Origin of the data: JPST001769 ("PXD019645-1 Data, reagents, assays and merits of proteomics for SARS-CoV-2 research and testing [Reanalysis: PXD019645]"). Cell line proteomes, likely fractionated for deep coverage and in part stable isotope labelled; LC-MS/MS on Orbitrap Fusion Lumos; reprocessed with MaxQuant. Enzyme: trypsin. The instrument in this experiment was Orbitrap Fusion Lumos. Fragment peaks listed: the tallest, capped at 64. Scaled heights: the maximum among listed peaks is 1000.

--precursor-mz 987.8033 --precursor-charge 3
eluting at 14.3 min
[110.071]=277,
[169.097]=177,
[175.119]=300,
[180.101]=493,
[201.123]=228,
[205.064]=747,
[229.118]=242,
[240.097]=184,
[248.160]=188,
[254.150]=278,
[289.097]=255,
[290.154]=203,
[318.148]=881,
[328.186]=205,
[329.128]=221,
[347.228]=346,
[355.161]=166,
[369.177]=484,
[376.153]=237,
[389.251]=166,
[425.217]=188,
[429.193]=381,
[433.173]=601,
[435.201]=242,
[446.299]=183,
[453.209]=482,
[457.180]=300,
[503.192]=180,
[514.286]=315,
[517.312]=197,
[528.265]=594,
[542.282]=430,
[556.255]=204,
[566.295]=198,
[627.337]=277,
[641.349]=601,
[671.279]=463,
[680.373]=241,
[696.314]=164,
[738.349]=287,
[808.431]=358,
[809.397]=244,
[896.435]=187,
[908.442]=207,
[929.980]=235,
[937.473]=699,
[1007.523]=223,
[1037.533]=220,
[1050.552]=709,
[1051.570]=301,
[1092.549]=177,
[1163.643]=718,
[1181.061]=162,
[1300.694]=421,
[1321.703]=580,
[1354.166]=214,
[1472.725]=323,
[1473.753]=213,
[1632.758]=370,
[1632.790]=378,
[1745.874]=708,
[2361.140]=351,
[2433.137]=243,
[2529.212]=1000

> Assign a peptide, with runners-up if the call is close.
M(+15.99)GLDPAC(+57.02)QVDIIC(+57.02)GDHLLEQYQTLR
Conf.: secure

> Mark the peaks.
110.071 [imm. H] | 169.097 [PA internal] | 175.119 [y1] | 201.123 [LD-CO internal] | 205.064 [b2] | 229.118 [LD internal] | 254.150 [b3-CH4SO] | 289.097 [C(+57.02)Q internal] | 290.154 [a3] | 318.148 [b3] | 328.186 [VDI internal] | 329.128 [PAC(+57.02) internal] | 369.177 [b4-CH4SO] | 389.251 [y3] | 433.173 [b4] | 503.192 [C(+57.02)QVD internal] | 517.312 [y4] | 556.255 [PAC(+57.02)QV internal] | 671.279 [PAC(+57.02)QVD internal] | 680.373 [y5] | 808.431 [y6] | 929.980 [y15++] | 937.473 [y7] | 1050.552 [y8] | 1092.549 [y18-NH3++] | 1163.643 [y9] | 1181.061 [y19++] | 1300.694 [y10] | 1472.725 [y12] | 1632.790 [y13] | 1745.874 [y14] | 2361.140 [y19] | 2529.212 [y21]

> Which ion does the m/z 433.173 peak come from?
The ion at m/z 433.173 is b4, corresponding to the first 4 residues (MGLD), charge 1+.

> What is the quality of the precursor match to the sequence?
m/z (calc) = 987.8016; error = +1.7 ppm.

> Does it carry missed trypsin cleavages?
It has none.